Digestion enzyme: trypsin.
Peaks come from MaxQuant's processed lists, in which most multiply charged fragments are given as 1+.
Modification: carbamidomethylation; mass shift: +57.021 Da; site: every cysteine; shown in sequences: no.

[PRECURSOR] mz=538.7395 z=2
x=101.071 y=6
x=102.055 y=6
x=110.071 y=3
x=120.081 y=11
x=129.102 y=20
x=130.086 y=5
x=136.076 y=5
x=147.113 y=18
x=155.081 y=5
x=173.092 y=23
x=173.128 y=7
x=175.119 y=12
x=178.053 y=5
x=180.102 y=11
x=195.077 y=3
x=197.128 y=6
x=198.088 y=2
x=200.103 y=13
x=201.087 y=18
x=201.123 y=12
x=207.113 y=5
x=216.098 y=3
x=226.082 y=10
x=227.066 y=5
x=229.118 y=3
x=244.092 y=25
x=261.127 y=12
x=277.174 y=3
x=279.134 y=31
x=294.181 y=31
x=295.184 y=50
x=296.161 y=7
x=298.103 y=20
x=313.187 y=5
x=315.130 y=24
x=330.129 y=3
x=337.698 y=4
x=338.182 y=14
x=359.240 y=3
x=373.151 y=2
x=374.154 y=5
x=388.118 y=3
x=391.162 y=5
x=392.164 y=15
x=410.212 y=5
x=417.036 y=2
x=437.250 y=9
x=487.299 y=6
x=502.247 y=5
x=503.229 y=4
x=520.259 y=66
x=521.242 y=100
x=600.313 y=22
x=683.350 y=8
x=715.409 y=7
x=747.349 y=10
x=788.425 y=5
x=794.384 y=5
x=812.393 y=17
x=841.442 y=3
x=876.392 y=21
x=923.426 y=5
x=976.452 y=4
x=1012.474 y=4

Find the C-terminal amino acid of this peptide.
Arginine [R].

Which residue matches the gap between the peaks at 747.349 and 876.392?
The difference is 129.043, which corresponds to glutamate (E), residue mass 129.043.

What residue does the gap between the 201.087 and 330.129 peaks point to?
The observed gap, 129.042, agrees with the residue mass of glutamate (E), 129.043.

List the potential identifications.
AEEM[+15.9949]YVYR, probability 0.99

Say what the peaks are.
175.119  y1+
338.182  y2+
437.250  y3+
600.313  y4+
747.349  y5+
876.392  y6+
201.087  b2+
330.129  b3+
683.350  y5-CH4SO+
812.393  y6-CH4SO+
173.092  a2+
102.055  imm(E)
136.076  imm(Y)

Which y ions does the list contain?
y1, y2, y3, y4, y5 and y6.

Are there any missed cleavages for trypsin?
None.